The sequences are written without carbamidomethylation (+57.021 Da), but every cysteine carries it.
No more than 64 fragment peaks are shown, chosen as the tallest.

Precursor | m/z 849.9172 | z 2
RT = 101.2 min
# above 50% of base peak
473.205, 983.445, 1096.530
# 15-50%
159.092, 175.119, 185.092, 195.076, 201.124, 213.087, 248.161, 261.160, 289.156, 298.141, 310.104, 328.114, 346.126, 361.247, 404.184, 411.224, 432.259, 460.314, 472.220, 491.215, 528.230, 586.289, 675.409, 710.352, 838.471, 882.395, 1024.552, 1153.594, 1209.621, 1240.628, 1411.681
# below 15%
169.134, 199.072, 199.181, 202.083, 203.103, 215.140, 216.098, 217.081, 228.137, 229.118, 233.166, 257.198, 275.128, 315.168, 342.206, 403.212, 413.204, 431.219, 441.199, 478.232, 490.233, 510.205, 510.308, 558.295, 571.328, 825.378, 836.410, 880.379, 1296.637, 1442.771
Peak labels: y2 at 248.161, y3 at 361.247, y4 at 460.314, y6 at 675.409, y7 at 838.471, y8 at 1024.552, y9 at 1153.594, y10 at 1240.628, b3 at 346.126, y7-NH3++ at 411.224, b2-H2O at 213.087, b3-H2O at 328.114, b4-H2O at 441.199, b5-H2O at 528.230, a2 at 203.103, int(SQV) at 315.168, int(YSQV) at 478.232, Imm-W at 159.092
Top hit: ETDLSEWYSQVITK
Probability: 0.99
Mods: none
Molecular formula: C76H115N17O27
Calculated mass: 1697.8148 Da
Error: +3.0 ppm
Bonds covered: 9 of 13
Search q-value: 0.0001

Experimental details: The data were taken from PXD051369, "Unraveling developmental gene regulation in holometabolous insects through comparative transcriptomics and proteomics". organism=Bombyx mori. Conditions of this sample: material: whole animal; time: egg, freshly laid (white); stage: egg. Proteins were subjected to digestion with trypsin. Mass spectrometer Orbitrap Exploris 480, fragmentation HCD.